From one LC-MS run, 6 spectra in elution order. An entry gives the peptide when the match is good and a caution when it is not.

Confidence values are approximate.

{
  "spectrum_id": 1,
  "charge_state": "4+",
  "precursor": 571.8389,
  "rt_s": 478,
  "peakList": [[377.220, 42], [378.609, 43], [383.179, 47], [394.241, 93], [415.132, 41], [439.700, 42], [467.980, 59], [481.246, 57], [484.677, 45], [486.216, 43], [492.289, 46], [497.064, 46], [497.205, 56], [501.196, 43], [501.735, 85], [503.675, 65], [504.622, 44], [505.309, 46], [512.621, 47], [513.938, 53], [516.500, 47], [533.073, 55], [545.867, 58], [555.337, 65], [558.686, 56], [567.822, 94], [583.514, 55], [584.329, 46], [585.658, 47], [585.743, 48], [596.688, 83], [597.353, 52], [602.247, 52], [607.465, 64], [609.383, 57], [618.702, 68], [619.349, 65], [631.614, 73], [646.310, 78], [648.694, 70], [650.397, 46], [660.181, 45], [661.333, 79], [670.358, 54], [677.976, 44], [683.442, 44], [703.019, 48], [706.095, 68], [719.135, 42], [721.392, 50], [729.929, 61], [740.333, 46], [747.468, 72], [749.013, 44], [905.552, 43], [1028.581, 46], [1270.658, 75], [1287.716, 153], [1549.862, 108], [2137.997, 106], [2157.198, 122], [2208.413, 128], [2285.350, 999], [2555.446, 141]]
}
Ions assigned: none made
Match: none found

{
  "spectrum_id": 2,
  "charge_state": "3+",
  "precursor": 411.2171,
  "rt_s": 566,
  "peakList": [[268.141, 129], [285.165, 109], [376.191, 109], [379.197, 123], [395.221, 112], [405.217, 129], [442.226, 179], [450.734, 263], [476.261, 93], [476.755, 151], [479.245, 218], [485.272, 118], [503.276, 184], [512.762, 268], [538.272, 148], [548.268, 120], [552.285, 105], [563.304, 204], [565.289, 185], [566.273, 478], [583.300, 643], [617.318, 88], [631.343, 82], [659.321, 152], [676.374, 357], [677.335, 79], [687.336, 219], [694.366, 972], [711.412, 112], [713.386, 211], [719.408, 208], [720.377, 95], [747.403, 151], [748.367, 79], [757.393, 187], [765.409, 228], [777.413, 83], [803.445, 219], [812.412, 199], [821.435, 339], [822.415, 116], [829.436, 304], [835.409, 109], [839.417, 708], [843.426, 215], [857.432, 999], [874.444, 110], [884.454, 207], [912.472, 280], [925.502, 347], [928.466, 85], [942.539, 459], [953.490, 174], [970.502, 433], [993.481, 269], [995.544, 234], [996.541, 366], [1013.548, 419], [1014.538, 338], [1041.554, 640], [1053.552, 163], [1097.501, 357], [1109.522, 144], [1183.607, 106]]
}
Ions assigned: 268.14 [b2-NH3], 285.17 [b2], 379.20 [internal SKY], 405.22 [p-H2O+++], 476.76 [b8-H2O++], 479.25 [b4], 512.76 [b9-NH3++], 538.27 [y5], 548.27 [b5-H2O], 552.29 [y10++], 563.30 [b10-NH3++], 566.27 [b5], 676.37 [b6-H2O], 677.34 [b6-NH3], 694.37 [b6], 829.44 [a7], 839.42 [b7-H2O], 857.43 [b7], 953.49 [b8-NH3], 970.50 [b8], 1013.55 [a9], 1014.54 [a9 isotope], 1041.55 [b9]
Match: QRHGSKYLATA [very likely, 90%]
Mods: none
Elemental formula: C53H86N18O16
Mass error: -14.1 ppm

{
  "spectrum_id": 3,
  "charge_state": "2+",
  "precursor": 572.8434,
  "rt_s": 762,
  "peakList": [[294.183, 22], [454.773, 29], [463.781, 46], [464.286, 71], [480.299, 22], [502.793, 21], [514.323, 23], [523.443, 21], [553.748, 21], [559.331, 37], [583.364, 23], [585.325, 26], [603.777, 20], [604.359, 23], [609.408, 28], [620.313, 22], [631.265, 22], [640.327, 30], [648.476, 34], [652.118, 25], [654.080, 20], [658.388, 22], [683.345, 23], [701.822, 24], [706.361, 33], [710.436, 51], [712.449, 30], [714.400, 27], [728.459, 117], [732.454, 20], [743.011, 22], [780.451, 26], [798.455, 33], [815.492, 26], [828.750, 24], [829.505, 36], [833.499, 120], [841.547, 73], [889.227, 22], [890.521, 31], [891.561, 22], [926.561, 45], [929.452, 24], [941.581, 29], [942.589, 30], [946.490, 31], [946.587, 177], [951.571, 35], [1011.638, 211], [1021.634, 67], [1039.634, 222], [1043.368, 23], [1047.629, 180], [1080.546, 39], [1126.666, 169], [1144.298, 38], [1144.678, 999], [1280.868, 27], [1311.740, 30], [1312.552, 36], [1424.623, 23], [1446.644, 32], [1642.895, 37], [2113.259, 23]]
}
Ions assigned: 454.77 [b8-H2O++], 463.78 [b8++], 514.32 [internal KKEK], 604.36 [y5], 732.45 [y6], 780.45 [b7-H2O], 798.46 [b7], 815.49 [y7-H2O], 833.50 [y7], 926.56 [b8], 946.59 [y8], 1011.64 [a9], 1021.63 [b9-H2O], 1039.63 [b9], 1047.63 [y9], 1144.68 [p]
Match: PTLTKKEKIS [near certain, 99%]
Mods: none
Elemental formula: C51H93N13O16
Mass error: -12.3 ppm

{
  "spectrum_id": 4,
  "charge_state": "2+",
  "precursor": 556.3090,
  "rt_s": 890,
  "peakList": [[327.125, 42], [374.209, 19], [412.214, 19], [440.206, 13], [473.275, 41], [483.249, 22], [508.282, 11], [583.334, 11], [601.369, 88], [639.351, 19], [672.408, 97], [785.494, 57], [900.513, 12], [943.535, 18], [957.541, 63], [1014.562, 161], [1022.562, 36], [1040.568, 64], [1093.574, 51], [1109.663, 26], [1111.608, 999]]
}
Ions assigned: 327.13 [b4], 374.21 [y3], 412.21 [a5], 440.21 [b5], 473.28 [y4], 601.37 [y5], 639.35 [b7], 672.41 [y6], 785.49 [y7], 900.51 [y8], 957.54 [y9], 1014.56 [y10], 1022.56 [b10], 1111.61 [p]
Match: PGGDLAKVQRA [near certain, 99%]
Mods: none
Elemental formula: C47H82N16O15
Mass error: -10.0 ppm

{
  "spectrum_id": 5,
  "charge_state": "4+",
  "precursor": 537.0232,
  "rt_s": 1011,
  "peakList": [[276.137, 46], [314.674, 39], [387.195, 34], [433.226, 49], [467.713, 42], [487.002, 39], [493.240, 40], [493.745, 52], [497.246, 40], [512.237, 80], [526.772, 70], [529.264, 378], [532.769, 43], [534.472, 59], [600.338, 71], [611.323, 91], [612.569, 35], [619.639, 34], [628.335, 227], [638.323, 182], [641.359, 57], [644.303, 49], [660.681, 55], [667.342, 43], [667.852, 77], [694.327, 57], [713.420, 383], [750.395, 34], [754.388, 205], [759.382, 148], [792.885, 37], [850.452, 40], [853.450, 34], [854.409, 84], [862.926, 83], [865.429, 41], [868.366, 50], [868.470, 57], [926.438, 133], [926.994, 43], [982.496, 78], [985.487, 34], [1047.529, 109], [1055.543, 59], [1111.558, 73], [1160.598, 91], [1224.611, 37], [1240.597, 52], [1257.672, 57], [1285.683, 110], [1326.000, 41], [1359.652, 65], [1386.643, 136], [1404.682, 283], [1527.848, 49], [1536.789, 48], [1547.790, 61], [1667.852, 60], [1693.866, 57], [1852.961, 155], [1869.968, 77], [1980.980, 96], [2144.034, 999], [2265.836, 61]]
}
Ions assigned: 276.14 [y2-H2O], 314.67 [b5++], 493.24 [b8++], 512.24 [b4-NH3], 529.26 [b4], 532.77 [p-NH3++++], 600.34 [a5], 611.32 [b5-NH3], 628.34 [b5], 638.32 [y10++], 660.68 [b16+++], 667.85 [b11-NH3++], 694.33 [y11-NH3++], 750.40 [y12-H2O++], 754.39 [internal PRWEGK], 759.38 [y12++], 853.45 [b7-NH3], 985.49 [b8], 1047.53 [y8], 1160.60 [y9], 1386.64 [y11-H2O], 1404.68 [y11]
Match: REKDVLEDIPRWEGKQF [very likely, 90%]
Mods: none
Elemental formula: C96H149N27O29
Mass error: -17.6 ppm

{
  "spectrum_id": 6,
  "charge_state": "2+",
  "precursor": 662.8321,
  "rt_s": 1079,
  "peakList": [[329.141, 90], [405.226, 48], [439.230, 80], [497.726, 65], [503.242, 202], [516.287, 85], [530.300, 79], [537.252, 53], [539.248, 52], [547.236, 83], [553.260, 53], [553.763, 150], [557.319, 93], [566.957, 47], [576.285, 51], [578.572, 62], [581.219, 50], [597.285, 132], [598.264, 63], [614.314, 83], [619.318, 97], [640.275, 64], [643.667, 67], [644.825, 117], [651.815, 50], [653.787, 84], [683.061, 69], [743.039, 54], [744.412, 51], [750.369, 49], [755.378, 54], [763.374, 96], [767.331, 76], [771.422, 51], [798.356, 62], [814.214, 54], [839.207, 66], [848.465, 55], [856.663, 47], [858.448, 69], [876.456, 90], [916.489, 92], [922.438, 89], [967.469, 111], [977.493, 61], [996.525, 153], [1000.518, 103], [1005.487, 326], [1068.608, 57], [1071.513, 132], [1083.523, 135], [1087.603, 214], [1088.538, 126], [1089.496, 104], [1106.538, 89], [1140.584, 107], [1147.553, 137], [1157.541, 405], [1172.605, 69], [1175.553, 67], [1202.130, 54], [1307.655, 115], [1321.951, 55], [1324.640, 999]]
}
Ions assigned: 329.14 [b4], 503.24 [b10++], 553.76 [b11++], 597.29 [b12++], 619.32 [y12++], 763.37 [b8], 848.47 [a9], 858.45 [b9-H2O], 876.46 [b9], 977.49 [a10], 996.53 [y9], 1005.49 [b10], 1088.54 [b11-H2O], 1106.54 [b11], 1140.58 [y11], 1175.55 [b12-H2O]
Match: SPGSPIHSLETSL [very likely, 95%]
Mods: none
Elemental formula: C57H93N15O21
Mass error: -13.1 ppm

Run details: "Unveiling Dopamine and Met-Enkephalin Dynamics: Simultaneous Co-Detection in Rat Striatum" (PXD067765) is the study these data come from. Derived from Rattus norvegicus. Fast-scan cyclic voltammetry at carbon microelectrodes was used to co-detect dopamine and met-enkephalin release in rat striatal slices under electrical stimulation of varying parameters. Peptides released from slices were captured on C18 microbeads and analysed by mass spectrometry to validate the enkephalin signals. Experimental condition: material: striatal slice releasate; extract: C18 microbead capture. The workflow contained no protease digestion step. Analysis was carried out on timsTOF Pro 2.